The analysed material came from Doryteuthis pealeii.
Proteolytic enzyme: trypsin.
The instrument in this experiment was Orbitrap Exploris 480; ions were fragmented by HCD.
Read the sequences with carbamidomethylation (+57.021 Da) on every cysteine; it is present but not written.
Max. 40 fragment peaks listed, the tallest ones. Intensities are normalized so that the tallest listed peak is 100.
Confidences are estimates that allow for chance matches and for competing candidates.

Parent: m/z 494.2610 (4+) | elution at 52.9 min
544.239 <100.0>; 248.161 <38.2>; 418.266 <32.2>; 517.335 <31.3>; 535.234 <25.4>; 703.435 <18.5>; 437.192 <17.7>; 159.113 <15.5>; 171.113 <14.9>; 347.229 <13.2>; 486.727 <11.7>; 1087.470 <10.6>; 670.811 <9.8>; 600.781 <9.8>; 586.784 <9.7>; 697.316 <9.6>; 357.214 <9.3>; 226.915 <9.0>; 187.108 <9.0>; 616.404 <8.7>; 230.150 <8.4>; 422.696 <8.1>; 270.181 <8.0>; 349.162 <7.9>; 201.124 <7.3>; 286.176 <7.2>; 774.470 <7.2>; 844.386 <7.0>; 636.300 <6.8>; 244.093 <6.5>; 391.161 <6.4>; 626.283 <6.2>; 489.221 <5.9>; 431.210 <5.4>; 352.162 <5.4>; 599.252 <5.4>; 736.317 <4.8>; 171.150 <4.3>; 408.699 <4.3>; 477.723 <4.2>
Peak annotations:
171.113,int. VA
187.108,a2
201.124,y4-NH3^2
230.150,y2-H2O
244.093,int. QD
248.161,y2
270.181,int. VVA
286.176,int. SVV
347.229,y3
349.162,b6^2
352.162,b3
357.214,int. ASVV
391.161,int. FQD
418.266,y4
422.696,b7^2
477.723,b8-H2O^2
486.727,b8^2
489.221,b4
517.335,y5
535.234,b9-H2O^2
544.239,b9^2
600.781,b10^2
616.404,y6
626.283,b5
636.300,b11^2
670.811,b12-H2O^2
697.316,b6
703.435,y7
774.470,y8
844.386,b7
1087.470,b9
Best candidate: VDHHHAFQDIASVVAVTK (firm)
Intensity explained: 86%; Bond coverage: 14 of 17; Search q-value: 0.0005; Precursor neutral mass: 1973.015 Da